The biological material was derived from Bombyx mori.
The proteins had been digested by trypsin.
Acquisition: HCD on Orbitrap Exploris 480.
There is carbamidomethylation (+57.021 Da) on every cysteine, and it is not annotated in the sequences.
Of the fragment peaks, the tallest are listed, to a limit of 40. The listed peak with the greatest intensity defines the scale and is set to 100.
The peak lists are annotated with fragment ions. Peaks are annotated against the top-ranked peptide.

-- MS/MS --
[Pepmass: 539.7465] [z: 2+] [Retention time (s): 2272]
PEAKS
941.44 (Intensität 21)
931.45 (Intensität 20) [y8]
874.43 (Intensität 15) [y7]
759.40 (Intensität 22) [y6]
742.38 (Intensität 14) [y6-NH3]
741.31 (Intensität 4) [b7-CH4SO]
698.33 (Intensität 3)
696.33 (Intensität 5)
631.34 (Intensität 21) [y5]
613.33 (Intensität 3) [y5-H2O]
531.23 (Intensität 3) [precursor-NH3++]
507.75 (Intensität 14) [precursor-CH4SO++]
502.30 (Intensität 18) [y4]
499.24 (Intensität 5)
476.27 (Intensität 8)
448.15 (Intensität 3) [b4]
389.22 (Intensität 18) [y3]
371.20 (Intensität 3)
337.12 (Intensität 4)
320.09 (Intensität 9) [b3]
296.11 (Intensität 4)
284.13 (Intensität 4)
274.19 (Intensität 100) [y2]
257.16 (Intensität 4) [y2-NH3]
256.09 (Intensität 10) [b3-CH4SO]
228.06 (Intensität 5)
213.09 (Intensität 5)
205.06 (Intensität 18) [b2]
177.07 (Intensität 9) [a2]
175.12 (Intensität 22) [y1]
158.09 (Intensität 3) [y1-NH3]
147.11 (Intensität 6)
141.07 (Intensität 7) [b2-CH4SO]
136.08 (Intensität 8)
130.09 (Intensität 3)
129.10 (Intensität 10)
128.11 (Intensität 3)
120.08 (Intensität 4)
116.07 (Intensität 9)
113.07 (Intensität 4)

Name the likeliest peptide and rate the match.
{"M[Oxidation]GDQELDVR": "99%"}

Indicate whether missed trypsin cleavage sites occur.
No, none.

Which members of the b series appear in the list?
b2, b3 and b4.

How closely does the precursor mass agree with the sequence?
From the calculated m/z, 539.7453, an error of +2.2 ppm follows.